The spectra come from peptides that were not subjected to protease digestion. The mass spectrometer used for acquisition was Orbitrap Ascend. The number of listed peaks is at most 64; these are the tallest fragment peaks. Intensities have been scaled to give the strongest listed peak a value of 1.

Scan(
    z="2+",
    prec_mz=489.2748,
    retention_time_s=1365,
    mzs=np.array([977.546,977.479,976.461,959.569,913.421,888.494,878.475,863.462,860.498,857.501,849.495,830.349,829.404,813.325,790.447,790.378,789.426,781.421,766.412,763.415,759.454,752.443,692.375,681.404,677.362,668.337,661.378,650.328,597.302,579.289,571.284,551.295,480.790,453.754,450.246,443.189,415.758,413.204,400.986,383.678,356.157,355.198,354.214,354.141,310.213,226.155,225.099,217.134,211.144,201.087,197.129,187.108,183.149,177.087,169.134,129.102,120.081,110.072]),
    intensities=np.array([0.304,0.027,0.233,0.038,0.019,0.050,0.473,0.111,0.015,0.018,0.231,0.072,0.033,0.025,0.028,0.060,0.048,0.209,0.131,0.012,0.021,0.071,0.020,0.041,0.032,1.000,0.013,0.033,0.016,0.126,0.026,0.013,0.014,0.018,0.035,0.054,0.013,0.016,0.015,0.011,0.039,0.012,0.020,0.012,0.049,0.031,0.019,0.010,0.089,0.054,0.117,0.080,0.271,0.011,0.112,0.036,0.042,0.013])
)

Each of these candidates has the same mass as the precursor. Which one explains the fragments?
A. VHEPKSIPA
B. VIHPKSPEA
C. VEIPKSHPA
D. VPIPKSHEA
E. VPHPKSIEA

(D)

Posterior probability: 0.99
Peak annotations:
| m/z | ion |
|---|---|
| 668.337 | y6 |
| 878.475 | y8 |
| 977.546 | parent |
| 183.149 | internal PI-CO |
| 781.421 | y7 |
| 579.289 | internal PKSHE |
| 197.129 | b2 |
| 169.134 | a2 |
| 211.144 | internal PI |
| 201.087 | y2-H2O |
| 443.189 | y4 |
| 888.494 | b8 |
| 310.213 | b3 |
| 356.157 | y3 |
| 450.246 | internal PKSH |
| 650.328 | y6-H2O |
| 226.155 | internal PK |
| 571.284 | y5 |
| 759.454 | b7 |
| 225.099 | internal SH |
| 860.498 | a8 |
| 110.072 | imm H |
| 354.141 | internal SHE |
| 763.415 | y7-H2O |